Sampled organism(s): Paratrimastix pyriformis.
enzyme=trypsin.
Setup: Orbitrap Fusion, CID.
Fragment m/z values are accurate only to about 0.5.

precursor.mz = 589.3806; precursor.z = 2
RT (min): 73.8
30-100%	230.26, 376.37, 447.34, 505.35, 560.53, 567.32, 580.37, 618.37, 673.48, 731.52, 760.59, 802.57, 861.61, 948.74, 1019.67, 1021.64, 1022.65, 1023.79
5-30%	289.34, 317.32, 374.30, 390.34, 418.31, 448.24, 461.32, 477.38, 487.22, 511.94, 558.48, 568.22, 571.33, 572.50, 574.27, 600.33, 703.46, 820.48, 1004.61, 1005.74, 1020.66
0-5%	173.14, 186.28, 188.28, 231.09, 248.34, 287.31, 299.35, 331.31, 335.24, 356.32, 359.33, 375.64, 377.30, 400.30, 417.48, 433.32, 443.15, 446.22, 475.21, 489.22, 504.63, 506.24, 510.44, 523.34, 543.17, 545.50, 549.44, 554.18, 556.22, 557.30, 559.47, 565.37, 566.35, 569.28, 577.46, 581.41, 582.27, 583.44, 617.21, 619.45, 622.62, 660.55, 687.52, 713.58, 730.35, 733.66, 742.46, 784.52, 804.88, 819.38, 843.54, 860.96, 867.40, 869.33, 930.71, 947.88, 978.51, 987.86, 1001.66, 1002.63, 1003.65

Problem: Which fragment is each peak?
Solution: 289.34 (a1), 317.32 (b1), 376.37 (y1), 377.30 (y1 isotope), 390.34 (a2), 400.30 (b2-H2O), 418.31 (b2), 447.34 (y2), 448.24 (y2 isotope), 477.38 (a3), 487.22 (b3-H2O), 505.35 (b3), 506.24 (b3 isotope), 560.53 (y3), 580.37 (p-H2O(2+)), 600.33 (b4-H2O), 618.37 (b4), 619.45 (b4 isotope), 673.48 (y4), 703.46 (a5), 731.52 (b5), 760.59 (y5), 802.57 (b6), 843.54 (y6-H2O), 861.61 (y6)

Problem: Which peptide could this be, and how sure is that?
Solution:
  (+229.16)-STSLIAK(+229.16) (99%)

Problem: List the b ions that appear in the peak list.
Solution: b1, b2, b3, b4, b5 and b6.